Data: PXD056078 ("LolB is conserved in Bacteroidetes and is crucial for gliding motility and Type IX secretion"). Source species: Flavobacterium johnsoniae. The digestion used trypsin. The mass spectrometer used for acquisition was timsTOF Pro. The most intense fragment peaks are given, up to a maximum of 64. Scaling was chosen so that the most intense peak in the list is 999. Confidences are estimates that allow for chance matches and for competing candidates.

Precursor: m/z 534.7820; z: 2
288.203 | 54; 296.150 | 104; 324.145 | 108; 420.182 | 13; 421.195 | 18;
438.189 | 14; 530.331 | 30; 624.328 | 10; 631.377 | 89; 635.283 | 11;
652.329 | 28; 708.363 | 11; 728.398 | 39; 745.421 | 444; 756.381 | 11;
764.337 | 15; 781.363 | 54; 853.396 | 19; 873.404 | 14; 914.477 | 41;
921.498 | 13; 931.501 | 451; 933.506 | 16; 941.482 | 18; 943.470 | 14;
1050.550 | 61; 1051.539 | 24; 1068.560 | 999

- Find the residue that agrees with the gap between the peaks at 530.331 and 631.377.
  The gap comes to 101.046. The residue that fits is threonine (T), residue mass 101.048.

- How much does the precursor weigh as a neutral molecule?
  Mass (neutral) 1067.549 Da, computed as (m/z − 1.00728) × 2.

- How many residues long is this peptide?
  8 amino acid residues.

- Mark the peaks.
  288.203 y2, 530.331 y4, 631.377 y5, 745.421 y6, 931.501 y7, 324.145 b2, 438.189 b3, 781.363 b6, 728.398 y6-NH3, 914.477 y7-NH3, 420.182 b3-H2O, 764.337 b6-NH3, 296.150 a2, 1068.560 precursor

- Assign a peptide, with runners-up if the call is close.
  HWNTLEIR (99%)

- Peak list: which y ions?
  y2, y4, y5, y6 and y7.

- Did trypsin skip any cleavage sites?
  Zero missed sites.

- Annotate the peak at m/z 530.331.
  You are looking at y4 at m/z 530.331, which corresponds to the last 4 residues (LEIR), charge 1+.